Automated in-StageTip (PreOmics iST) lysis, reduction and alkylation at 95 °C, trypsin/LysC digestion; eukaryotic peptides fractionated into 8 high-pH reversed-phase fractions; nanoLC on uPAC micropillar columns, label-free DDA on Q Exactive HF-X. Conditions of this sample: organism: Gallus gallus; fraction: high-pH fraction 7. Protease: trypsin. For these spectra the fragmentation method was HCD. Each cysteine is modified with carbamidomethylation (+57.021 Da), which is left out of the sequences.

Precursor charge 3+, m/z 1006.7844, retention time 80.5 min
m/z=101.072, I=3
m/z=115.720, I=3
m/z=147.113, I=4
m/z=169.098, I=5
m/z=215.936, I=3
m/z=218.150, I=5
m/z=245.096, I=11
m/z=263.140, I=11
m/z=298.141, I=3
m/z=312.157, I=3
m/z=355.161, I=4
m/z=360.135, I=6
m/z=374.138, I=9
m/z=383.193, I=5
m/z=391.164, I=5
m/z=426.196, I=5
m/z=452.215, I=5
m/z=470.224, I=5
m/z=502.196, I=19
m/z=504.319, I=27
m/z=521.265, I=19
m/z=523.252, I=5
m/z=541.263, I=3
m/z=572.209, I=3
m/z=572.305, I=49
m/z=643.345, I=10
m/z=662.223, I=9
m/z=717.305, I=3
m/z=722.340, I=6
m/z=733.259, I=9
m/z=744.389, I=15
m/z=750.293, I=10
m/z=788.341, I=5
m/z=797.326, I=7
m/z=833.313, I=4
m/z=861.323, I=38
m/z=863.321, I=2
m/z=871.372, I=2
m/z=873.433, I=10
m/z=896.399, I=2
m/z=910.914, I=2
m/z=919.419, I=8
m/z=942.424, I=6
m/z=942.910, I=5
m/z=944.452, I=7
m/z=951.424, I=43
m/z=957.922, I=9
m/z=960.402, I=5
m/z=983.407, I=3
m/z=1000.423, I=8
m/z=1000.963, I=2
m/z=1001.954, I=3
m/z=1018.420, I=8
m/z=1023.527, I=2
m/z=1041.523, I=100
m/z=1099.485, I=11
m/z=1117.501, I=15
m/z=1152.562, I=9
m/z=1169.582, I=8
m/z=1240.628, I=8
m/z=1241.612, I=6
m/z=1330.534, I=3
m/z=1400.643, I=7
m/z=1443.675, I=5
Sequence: ELSASANDTEVPM[Oxidation]EQCAQPAETAPQEAK - 99%
PTMs: oxidation on M13
Elemental formula: C122H196N34O51S2
Precursor mass error: +2.8 ppm
Explained intensity: 71%
Bonds covered: 13 of 27
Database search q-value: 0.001
Species: Gallus gallus
Observed mass: 3017.331 Da
Peaks accounted for: y10 (1041.523), y5 (572.305), y17++ (951.424), PM[Oxidation]EQ internal (502.196), y10++ (521.265), y7 (744.389), b11 (1117.501), PM[Oxidation] internal (245.096), b11-H2O (1099.485), y6 (643.345), y8 (873.433), y11-NH3 (1152.562), PM[Oxidation]EQC internal (662.223), PM[Oxidation]E internal (374.138), b10 (1018.420), y12 (1240.628), y11 (1169.582), y17-CH4SO++ (919.419), b10-H2O (1000.423), y13 (1400.643), QCA internal (360.135), y17-H2O++ (942.424), b8 (788.341), b5-H2O (470.224), y2 (218.150), y17-NH3++ (942.910), QPAE internal (426.196), PA internal (169.098), b4-H2O (383.193), PQE internal (355.161), y1 (147.113), b3-H2O (312.157), PAE internal (298.141), b6-H2O (541.263), imm. Q (101.072), y18++ (1000.963), b9-H2O (871.372)